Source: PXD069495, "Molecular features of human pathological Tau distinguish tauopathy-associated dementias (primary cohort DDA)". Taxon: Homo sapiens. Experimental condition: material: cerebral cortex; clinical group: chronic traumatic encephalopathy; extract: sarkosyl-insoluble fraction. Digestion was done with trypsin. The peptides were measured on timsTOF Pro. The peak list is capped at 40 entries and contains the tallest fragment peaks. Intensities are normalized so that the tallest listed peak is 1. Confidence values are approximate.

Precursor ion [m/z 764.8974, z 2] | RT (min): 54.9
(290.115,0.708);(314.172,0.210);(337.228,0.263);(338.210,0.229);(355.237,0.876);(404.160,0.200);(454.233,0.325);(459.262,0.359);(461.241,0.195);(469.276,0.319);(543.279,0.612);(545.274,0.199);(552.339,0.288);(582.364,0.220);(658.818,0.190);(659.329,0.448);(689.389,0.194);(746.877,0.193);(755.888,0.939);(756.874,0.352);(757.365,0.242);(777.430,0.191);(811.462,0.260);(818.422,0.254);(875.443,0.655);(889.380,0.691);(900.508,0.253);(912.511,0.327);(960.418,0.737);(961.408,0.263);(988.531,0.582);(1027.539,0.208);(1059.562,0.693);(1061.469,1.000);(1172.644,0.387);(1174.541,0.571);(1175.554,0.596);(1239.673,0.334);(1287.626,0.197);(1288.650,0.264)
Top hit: QLLLTADDRVNPC[Propionamide]
ID confidence: 99%
Modifications: propionamide on C13
Monoisotopic mass: 1527.7715 Da
Matched intensity: 50%
Backbone bonds with an ion: 8 of 12
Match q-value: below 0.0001
From protein: Fructose-bisphosphate aldolase A (ALDOA, P04075)
Position in protein: 61-73
Observed mass: 1527.780 Da
Order not shown by the fragments: Q1-L2, R9-V10, P12-C13
Interpreted peaks:
y2	290.115
b3-H2O	337.228
b3-NH3	338.210
b3	355.237
y3	404.160
b5-NH3	552.339
y5	659.329
parent-H2O^2	755.888
y7	889.380
y8	960.418
y9	1061.469
y10	1174.541
y10 13C	1175.554
b11	1239.673
y11	1287.626